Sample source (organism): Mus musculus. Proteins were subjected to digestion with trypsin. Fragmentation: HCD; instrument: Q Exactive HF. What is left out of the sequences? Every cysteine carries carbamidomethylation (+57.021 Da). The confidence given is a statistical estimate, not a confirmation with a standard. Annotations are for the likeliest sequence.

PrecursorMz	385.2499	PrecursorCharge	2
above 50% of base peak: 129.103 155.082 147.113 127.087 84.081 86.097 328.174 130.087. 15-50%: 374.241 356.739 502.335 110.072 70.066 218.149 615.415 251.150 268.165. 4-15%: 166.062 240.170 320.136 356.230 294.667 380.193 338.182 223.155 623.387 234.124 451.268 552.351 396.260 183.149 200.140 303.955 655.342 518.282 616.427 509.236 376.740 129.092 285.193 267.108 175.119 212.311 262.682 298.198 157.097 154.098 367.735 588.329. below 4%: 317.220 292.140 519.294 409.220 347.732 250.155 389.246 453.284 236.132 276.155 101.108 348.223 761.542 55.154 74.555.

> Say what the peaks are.
147.113 is y1 | 218.149 is y2 | 317.220 is y3 | 374.241 is y4 | 502.335 is y5 | 615.415 is y6 | 356.739 is y7^2 | 155.082 is b2 | 268.165 is b3 | 396.260 is b4 | 453.284 is b5 | 552.351 is b6 | 623.387 is b7 | 129.103 is y1-H2O | 130.087 is y1-NH3 | 200.140 is y2-H2O | 356.230 is y4-H2O | 348.223 is y7-NH3^2 | 250.155 is b3-H2O | 127.087 is a2 | 240.170 is a3 | 376.740 is prec-NH3^2 | 157.097 is internal GV | 285.193 is internal KGV | 70.066 is imm(P) | 84.081 is imm(K-NH3) | 86.097 is imm(L/I) | 101.108 is imm(K)

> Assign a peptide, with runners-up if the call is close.
GPIKGVAK
Est. probability: 0.99
Alternatives: none close

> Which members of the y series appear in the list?
y1, y2, y3, y4, y5, y6 and y7.